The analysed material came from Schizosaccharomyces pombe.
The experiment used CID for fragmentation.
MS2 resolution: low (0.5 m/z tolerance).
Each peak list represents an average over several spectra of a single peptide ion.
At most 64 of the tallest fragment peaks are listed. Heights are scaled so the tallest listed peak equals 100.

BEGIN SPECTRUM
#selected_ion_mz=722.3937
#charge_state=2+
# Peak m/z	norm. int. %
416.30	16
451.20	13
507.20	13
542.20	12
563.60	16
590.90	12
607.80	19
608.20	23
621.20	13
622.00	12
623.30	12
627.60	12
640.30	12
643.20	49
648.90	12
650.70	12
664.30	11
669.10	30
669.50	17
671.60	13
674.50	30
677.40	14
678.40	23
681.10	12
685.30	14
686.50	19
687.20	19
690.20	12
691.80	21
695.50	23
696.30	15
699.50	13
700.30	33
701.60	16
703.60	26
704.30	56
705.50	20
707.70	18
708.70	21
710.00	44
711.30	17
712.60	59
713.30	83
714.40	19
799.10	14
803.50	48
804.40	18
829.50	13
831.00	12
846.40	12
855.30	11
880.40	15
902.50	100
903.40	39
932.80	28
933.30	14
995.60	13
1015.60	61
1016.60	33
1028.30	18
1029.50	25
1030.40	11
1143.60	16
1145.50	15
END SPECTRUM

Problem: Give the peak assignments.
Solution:
m/z 416.30: y3 +LKR
m/z 674.50: y5 +EE
m/z 803.50: y6 +E
m/z 902.50: y7 +V
m/z 1015.60: y8 +I
m/z 1143.60: y9 +Q
m/z 643.20: y11++ +AA
m/z 542.20: b6
m/z 623.30: b7-H2O
m/z 713.30: prec-H2O++
m/z 804.40: y6 isotope
m/z 903.40: y7 isotope
m/z 1016.60: y8 isotope

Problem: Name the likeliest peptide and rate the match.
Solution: SAAAQIVEEELKR
Certainty: 0.99

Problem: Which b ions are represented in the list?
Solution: b6.

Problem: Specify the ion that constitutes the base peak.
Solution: m/z 902.50 corresponds to y7, i.e. the last 7 residues (VEEELKR), charge 1+.

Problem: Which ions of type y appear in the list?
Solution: y3, y5, y6, y7, y8, y9 and y11.